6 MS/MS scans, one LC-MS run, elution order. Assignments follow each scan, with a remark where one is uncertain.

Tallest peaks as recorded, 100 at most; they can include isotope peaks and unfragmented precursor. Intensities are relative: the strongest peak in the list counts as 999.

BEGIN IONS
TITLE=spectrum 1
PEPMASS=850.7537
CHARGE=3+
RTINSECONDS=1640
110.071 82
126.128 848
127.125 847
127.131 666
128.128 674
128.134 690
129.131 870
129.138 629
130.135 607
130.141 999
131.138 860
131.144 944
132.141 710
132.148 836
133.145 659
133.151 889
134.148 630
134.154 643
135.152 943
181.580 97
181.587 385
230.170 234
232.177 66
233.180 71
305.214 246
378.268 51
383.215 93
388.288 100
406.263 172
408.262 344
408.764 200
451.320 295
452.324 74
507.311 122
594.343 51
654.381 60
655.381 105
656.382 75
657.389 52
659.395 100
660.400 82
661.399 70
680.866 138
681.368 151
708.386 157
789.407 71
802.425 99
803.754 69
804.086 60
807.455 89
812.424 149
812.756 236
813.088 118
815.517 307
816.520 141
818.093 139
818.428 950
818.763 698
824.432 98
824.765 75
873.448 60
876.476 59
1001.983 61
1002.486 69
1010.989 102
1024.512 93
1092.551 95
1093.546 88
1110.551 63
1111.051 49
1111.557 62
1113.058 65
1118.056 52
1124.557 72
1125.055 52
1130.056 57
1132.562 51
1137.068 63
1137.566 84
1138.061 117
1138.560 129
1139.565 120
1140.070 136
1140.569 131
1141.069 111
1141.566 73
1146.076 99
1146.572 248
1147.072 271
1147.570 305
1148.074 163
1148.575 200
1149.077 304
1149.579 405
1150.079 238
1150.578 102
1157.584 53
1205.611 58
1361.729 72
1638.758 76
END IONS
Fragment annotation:
451.320	y1 +K[+304.2071]
815.517	y4 +HAR
408.262	y4++
680.866	y9++
406.263	b1 +[+304.2071]-T
507.311	b2 +T
594.343	b3 +S
708.386	b4 +N
807.455	b5 +V
876.476	b6-H3PO4
1092.551	b8-H3PO4
378.268	a1
818.093	precursor-H3PO4+++
110.071	immonium H
305.214	whole tag
126.128	tag reporter
127.125	tag reporter
127.131	tag reporter
128.128	tag reporter
128.134	tag reporter
129.131	tag reporter
129.138	tag reporter
130.135	tag reporter
130.141	tag reporter
131.138	tag reporter
131.144	tag reporter
132.141	tag reporter
132.148	tag reporter
133.145	tag reporter
133.151	tag reporter
134.148	tag reporter
134.154	tag reporter
135.152	tag reporter
408.764	y4++ M+1
452.324	y1 M+1
681.368	y9++ M+1
816.520	y4 M+1
1093.546	b8-H3PO4 M+1
Rank 1: [+304.2071]-TTSNVS[+79.9663]TN[+0.9840]NTTNDHARK[+304.2071] (90%)

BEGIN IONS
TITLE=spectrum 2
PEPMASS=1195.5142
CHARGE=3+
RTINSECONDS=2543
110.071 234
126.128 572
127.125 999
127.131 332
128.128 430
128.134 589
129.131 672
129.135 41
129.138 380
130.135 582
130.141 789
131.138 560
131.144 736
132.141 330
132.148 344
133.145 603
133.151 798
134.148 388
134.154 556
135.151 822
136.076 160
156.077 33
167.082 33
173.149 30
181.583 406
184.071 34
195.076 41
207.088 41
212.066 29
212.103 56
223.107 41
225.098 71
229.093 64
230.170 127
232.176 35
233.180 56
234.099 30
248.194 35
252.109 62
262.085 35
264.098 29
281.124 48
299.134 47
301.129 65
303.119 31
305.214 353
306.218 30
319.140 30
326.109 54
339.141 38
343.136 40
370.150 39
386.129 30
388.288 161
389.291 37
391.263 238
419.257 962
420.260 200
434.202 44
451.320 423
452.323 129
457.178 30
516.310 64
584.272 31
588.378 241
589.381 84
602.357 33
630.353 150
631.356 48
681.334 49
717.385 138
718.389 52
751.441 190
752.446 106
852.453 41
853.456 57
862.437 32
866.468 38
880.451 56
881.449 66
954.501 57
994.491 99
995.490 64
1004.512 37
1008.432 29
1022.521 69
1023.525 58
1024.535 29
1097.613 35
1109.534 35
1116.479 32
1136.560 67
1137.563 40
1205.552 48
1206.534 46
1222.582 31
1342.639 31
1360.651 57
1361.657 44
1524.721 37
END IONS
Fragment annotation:
451.320	y1 +K[+304.2071]
588.378	y2 +H
751.441	y3 +Y
866.468	y4 +D
419.257	b1 +[+304.2071]-N
516.310	b2 +P
630.353	b3 +N
717.385	b4 +S
880.451	b5 +Y
994.491	b6 +N
1222.582	b8 +NN
1022.521	y6-H3PO4
1136.560	y7-H3PO4
1360.651	y9-H3PO4
862.437	b5-H2O
1205.552	b8-NH3
391.263	a1
602.357	a3
852.453	a5
207.088	internal-SH-H2O
212.103	internal-PN
225.098	internal-SH
229.093	internal-NN
252.109	internal-HN
262.085	internal-NM[+15.9949]
281.124	internal-PNS-H2O
299.134	internal-PNS
301.129	internal-YH
339.141	internal-SHN
343.136	internal-NNN
457.178	internal-NNNN
110.071	immonium H
136.076	immonium Y
305.214	whole tag
126.128	tag reporter
127.125	tag reporter
127.131	tag reporter
128.128	tag reporter
128.134	tag reporter
129.131	tag reporter
129.135	tag reporter
129.138	tag reporter
130.135	tag reporter
130.141	tag reporter
131.138	tag reporter
131.144	tag reporter
132.141	tag reporter
132.148	tag reporter
133.145	tag reporter
133.151	tag reporter
134.148	tag reporter
134.154	tag reporter
135.151	tag reporter
306.218	whole tag M+1
420.260	b1 M+1
452.323	y1 M+1
589.381	y2 M+1
631.356	b3 M+1
718.389	b4 M+1
752.446	y3 M+1
853.456	a5 M+1
881.449	b5 M+1
995.490	b6 M+1
1023.525	y6-H3PO4 M+1
1024.535	y6-H3PO4 M+2
1137.563	y7-H3PO4 M+1
1361.657	y9-H3PO4 M+1
Rank 1: [+304.2071]-NPNSYNNNNNM[+15.9949]NSYYSHNSS[+79.9663]DYHK[+304.2071] at M+2 (50%); alternatively [+304.2071]-NPNSYNNNNNM[+15.9949]NSYYSHNS[+79.9663]SDYHK[+304.2071] at M+2 (40%); alternatively [+304.2071]-NPNSYNNNNNM[+15.9949]NSYYS[+79.9663]HNSSDYHK[+304.2071] at M+2 (5%)
Same sequence; the site is what is uncertain.

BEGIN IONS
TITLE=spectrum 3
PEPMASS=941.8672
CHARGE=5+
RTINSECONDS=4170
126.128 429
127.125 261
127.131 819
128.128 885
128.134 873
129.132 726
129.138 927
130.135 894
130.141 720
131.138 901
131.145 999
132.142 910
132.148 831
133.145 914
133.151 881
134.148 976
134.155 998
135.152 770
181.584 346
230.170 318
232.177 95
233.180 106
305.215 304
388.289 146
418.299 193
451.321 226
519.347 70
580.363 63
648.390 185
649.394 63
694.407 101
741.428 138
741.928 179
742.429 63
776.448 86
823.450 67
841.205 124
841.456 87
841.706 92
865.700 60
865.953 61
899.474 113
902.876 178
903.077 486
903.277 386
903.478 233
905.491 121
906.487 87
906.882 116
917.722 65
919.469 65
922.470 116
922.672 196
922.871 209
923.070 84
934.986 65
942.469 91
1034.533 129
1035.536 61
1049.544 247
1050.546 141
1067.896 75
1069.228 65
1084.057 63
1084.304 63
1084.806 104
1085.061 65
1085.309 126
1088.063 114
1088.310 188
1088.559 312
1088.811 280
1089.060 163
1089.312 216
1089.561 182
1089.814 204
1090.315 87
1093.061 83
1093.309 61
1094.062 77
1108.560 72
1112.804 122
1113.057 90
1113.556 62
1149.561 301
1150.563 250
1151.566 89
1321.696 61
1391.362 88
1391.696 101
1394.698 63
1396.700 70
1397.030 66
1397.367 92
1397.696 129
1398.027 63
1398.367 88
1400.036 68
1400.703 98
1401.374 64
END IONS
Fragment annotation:
451.321	y1 +K[+304.2071]
580.363	y2 +E
694.407	y3 +N
823.450	y4 +E
1049.544	y6 +PE
741.428	y7++ +K[+304.2071]
418.299	b1 +[+304.2071]-L
519.347	b2 +T
648.390	b3 +E
776.448	b4 +Q
905.491	b5 +E
1034.533	b6 +E
1149.561	b7 +N[+0.9840]
305.215	whole tag
126.128	tag reporter
127.125	tag reporter
127.131	tag reporter
128.128	tag reporter
128.134	tag reporter
129.132	tag reporter
129.138	tag reporter
130.135	tag reporter
130.141	tag reporter
131.138	tag reporter
131.145	tag reporter
132.142	tag reporter
132.148	tag reporter
133.145	tag reporter
133.151	tag reporter
134.148	tag reporter
134.155	tag reporter
135.152	tag reporter
649.394	b3 M+1
741.928	y7++ M+1
742.429	y7++ M+2
906.487	b5 M+1
1035.536	b6 M+1
1050.546	y6 M+1
1150.563	b7 M+1
1151.566	b7 M+2
Rank 1: [+304.2071]-LTEQEEN[+0.9840]GT[+79.9663]K[+304.2071]ES[+79.9663]SEETK[+304.2071]DDK[+304.2071]PEENEK[+304.2071] (80%)

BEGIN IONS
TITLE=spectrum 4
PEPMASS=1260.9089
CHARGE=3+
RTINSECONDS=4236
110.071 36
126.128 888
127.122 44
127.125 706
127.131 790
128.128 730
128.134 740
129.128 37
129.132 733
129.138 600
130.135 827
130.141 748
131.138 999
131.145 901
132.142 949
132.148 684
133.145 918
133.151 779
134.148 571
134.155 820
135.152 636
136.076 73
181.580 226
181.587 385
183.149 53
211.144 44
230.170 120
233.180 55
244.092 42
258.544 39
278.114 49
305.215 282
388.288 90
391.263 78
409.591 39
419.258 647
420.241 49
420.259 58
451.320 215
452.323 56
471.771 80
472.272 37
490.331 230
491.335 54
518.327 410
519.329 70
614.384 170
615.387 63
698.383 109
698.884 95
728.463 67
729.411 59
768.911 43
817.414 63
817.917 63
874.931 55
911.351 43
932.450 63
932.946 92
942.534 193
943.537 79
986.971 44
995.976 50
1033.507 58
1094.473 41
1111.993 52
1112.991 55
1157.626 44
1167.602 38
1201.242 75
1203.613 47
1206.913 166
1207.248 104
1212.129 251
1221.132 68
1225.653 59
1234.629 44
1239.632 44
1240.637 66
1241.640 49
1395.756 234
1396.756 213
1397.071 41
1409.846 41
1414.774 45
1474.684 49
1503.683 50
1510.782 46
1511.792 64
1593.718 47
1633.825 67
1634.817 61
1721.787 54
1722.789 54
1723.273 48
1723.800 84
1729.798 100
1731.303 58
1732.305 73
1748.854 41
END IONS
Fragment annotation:
451.320	y1 +K[+304.2071]
614.384	y2 +Y
729.411	y3 +D
419.258	b1 +[+304.2071]-N
518.327	b2 +V
728.463	b4 +PL
1633.825	b11
817.414	b11++
1748.854	b12 +D
874.931	b12++
932.450	b13++ +D
1111.993	b16++ +EDD
391.263	a1
490.331	a2
136.076	immonium Y
305.215	whole tag
126.128	tag reporter
127.122	tag reporter
127.125	tag reporter
127.131	tag reporter
128.128	tag reporter
128.134	tag reporter
129.128	tag reporter
129.132	tag reporter
129.138	tag reporter
130.135	tag reporter
130.141	tag reporter
131.138	tag reporter
131.145	tag reporter
132.142	tag reporter
132.148	tag reporter
133.145	tag reporter
133.151	tag reporter
134.148	tag reporter
134.155	tag reporter
135.152	tag reporter
420.259	b1 M+1
452.323	y1 M+1
491.335	a2 M+1
519.329	b2 M+1
615.387	y2 M+1
817.917	b11++ M+1
932.946	b13++ M+1
1634.817	b11 M+1
Rank 1: [+304.2071]-NVPLYNERNNDDDEDDGISS[+79.9663]TM[+15.9949]RDYK[+304.2071] at M+1 (45%); alternatively [+304.2071]-NVPLYNERNNDDDEDDGIS[+79.9663]STM[+15.9949]RDYK[+304.2071] at M+1 (30%); alternatively [+304.2071]-NVPLYNERNNDDDEDDGISST[+79.9663]M[+15.9949]RDYK[+304.2071] at M+1 (15%)
Same sequence; the site is what is uncertain.

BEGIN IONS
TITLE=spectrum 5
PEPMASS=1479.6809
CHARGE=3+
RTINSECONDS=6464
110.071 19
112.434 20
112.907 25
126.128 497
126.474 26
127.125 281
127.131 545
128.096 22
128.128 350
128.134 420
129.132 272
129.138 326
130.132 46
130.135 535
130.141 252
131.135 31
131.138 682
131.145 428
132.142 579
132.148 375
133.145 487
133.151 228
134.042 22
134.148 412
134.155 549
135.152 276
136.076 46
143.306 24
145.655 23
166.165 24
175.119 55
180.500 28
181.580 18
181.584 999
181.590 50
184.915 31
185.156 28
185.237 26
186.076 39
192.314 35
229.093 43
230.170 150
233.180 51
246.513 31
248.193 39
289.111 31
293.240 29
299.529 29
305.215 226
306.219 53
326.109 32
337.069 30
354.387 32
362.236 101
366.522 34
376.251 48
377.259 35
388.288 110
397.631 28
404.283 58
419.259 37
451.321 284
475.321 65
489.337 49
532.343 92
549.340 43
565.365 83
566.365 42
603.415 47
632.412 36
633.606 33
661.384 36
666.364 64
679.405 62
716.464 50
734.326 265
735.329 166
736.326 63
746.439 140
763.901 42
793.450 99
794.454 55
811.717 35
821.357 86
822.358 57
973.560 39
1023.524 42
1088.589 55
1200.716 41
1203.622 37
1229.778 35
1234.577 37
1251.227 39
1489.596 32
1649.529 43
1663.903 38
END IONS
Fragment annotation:
451.321	y1 +K[+304.2071]
565.365	y2 +N
679.405	y3 +N
793.450	y4 +N
362.236	b1 +[+304.2071]-G
475.321	b2 +L
532.343	b3 +G
746.439	b5 +VD
973.560	b7 +IN
1088.589	b8 +D
1203.622	b9 +D
305.215	whole tag
126.128	tag reporter
127.125	tag reporter
127.131	tag reporter
128.128	tag reporter
128.134	tag reporter
129.132	tag reporter
129.138	tag reporter
130.132	tag reporter
130.135	tag reporter
130.141	tag reporter
131.135	tag reporter
131.138	tag reporter
131.145	tag reporter
132.142	tag reporter
132.148	tag reporter
133.145	tag reporter
133.151	tag reporter
134.148	tag reporter
134.155	tag reporter
135.152	tag reporter
306.219	whole tag M+1
566.365	y2 M+1
794.454	y4 M+1
Rank 1: [+304.2071]-GLGVDINDDRM[+15.9949]TT[+79.9663]NEILNEINNNNNNDNDNNNK[+304.2071] at M+2 (15%); alternatively [+304.2071]-GLGVDINDDRM[+15.9949]T[+79.9663]TNEILNEINNNNNNDNDNNNK[+304.2071] at M+2 (15%); alternatively [+304.2071]-GLGVDINDDRM[+15.9949]T[+79.9663]TNEILN[+0.9840]EINNNNNNDNDNNNK[+304.2071] at M+1 (10%); alternatively [+304.2071]-GLGVDINDDRM[+15.9949]T[+79.9663]TNEILNEINNNNN[+0.9840]NDNDNNNK[+304.2071] at M+1 (5%)

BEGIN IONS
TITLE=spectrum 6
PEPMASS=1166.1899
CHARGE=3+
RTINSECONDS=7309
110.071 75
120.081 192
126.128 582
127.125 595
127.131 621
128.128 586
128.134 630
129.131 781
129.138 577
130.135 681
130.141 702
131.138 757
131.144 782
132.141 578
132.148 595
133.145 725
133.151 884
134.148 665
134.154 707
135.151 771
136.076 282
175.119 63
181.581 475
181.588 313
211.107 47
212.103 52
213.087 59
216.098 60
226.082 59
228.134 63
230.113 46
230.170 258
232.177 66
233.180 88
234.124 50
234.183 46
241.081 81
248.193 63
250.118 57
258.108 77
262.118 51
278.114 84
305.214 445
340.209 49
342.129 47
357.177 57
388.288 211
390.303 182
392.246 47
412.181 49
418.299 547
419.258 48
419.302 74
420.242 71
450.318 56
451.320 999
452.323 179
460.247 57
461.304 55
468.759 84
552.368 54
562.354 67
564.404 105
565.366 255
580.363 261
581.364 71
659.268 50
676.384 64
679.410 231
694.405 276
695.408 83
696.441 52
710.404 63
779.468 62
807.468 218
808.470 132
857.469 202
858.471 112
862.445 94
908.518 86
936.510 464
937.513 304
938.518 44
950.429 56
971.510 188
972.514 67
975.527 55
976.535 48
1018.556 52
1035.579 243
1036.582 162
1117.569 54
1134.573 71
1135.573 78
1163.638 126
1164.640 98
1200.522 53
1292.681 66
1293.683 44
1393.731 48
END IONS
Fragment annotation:
451.320	y1 +K[+304.2071]
580.363	y2 +E
694.405	y3 +N
857.469	y4 +Y
971.510	y5 +N
1134.573	y6 +Y
418.299	b1 +[+304.2071]-I
565.366	b2 +F
679.410	b3 +N
807.468	b4 +Q
936.510	b5 +E
1035.579	b6 +V
1163.638	b7 +Q
1292.681	b8 +E
1393.731	b9 +T
562.354	y2-H2O
1018.556	b6-NH3
390.303	a1
779.468	a4
908.518	a5
216.098	internal-TN
228.134	internal-VQ
230.113	internal-QE-CO
234.124	internal-FN-CO
250.118	internal-YN-CO
258.108	internal-QE
262.118	internal-FN
278.114	internal-YN
357.177	internal-QEV
120.081	immonium F
136.076	immonium Y
305.214	whole tag
126.128	tag reporter
127.125	tag reporter
127.131	tag reporter
128.128	tag reporter
128.134	tag reporter
129.131	tag reporter
129.138	tag reporter
130.135	tag reporter
130.141	tag reporter
131.138	tag reporter
131.144	tag reporter
132.141	tag reporter
132.148	tag reporter
133.145	tag reporter
133.151	tag reporter
134.148	tag reporter
134.154	tag reporter
135.151	tag reporter
419.302	b1 M+1
452.323	y1 M+1
581.364	y2 M+1
695.408	y3 M+1
808.470	b4 M+1
858.471	y4 M+1
937.513	b5 M+1
938.518	b5 M+2
972.514	y5 M+1
1036.582	b6 M+1
1135.573	y6 M+1
1164.640	b7 M+1
1293.683	b8 M+1
Rank 1: [+304.2071]-IFNQEVQETNIS[+79.9663]DYS[+79.9663]EYNYNEK[+304.2071] at M+1 (60%); alternatively [+304.2071]-IFNQEVQETNISDY[+79.9663]S[+79.9663]EYNYNEK[+304.2071] at M+1 (20%); alternatively [+304.2071]-IFNQEVQETNIS[+79.9663]DY[+79.9663]SEYNYNEK[+304.2071] at M+1 (10%)
Same sequence; the site is what is uncertain.

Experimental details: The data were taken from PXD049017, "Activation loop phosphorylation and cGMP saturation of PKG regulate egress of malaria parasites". The sample analysed here came from Plasmodium falciparum 3D7. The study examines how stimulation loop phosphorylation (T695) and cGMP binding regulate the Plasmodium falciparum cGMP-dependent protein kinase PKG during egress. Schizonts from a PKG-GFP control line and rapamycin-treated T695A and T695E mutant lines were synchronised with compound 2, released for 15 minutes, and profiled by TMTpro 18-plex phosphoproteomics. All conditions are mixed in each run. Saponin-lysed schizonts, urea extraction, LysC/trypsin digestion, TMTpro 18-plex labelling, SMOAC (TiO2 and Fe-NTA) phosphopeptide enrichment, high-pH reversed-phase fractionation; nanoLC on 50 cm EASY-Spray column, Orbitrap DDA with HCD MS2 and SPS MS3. Conditions of this sample: strain: 3D7; material: schizonts; treatment: compound 2 for 2 h then washout for 15 min; extract: phosphopeptides (SMOAC TiO2 and Fe-NTA), high pH reversed-phase fraction; tmt mix: PKG-GFP control, pkg T695A and pkg T695E lines (rapamycin treated), 3 biological x 2 technical replicates; fraction: 4. Proteins were subjected to digestion with trypsin. Fragment spectra were generated by HCD and measured on Orbitrap Eclipse.